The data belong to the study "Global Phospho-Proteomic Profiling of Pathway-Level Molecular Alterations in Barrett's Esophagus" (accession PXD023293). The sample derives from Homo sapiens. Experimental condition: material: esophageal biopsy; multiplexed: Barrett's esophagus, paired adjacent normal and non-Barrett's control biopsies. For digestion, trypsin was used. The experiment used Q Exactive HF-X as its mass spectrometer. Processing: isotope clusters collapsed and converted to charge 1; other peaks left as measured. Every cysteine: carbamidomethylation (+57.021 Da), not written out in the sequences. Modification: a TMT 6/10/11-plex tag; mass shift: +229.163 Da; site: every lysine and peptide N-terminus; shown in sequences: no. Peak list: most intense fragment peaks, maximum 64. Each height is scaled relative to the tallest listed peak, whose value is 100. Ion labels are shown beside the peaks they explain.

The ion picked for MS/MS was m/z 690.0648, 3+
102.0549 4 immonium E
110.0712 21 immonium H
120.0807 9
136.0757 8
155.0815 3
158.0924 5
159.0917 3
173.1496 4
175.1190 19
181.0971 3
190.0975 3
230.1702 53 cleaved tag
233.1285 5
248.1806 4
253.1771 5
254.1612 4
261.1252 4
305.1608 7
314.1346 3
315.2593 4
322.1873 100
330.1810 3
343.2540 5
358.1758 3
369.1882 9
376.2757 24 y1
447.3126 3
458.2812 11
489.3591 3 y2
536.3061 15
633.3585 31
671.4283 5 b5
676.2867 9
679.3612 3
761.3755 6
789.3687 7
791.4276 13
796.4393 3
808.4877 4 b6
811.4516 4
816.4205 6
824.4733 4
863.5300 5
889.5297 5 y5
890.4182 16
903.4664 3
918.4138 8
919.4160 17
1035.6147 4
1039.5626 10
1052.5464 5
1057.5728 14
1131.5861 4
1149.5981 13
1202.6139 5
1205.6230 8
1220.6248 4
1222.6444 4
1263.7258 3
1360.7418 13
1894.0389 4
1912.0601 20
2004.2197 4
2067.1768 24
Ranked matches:
* TGVLAHLEEERDLK	90%
Modifications: only the fixed ones | Formula: C85[13C]8H156N22[15N]2O28 | Monoisotopic mass: 2067.1730 Da | Matched intensity: 19% | Source protein: Myosin-11 (MYH11, P35749) | Location: 772-785 | Species: Homo sapiens | Observed mass: 2067.173 Da